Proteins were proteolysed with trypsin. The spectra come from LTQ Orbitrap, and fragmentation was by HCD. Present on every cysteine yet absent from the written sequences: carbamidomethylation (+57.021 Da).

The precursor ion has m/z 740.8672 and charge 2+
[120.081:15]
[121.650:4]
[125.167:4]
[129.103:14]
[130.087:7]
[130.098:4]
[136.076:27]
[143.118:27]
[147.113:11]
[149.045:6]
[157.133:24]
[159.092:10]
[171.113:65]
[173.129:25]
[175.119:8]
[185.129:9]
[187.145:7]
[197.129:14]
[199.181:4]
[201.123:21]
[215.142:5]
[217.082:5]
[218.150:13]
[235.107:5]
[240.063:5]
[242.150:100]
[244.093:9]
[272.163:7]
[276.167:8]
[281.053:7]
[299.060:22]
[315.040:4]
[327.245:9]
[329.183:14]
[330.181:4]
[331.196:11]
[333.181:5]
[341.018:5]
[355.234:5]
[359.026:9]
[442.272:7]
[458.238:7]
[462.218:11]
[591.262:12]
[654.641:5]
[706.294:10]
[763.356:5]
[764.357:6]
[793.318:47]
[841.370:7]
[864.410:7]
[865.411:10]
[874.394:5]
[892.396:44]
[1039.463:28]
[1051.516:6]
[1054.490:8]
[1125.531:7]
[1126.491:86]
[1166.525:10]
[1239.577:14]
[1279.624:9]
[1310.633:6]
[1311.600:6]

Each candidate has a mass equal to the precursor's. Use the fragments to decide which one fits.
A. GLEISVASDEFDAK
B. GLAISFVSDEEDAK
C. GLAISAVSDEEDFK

Choice B, GLAISFVSDEEDAK. Count of matched b and y ions: 5 for A, 16 for B and 9 for C.

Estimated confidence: very high
Fragment ions:
mz,ion
120.081,immonium F
129.103,y1-H2O
130.087,y1-NH3
143.118,a2
147.113,y1
157.133,LA-CO internal
171.113,b2
185.129,LA internal
201.123,y2-NH3
218.150,y2
235.107,SF internal
242.150,b3
272.163,AIS internal
333.181,y3
355.234,b4
442.272,b5
462.218,y4
591.262,y5
706.294,y6
793.318,y7
874.394,y8-H2O
892.396,y8
1039.463,y9
1126.491,y10
1239.577,y11
1310.633,y12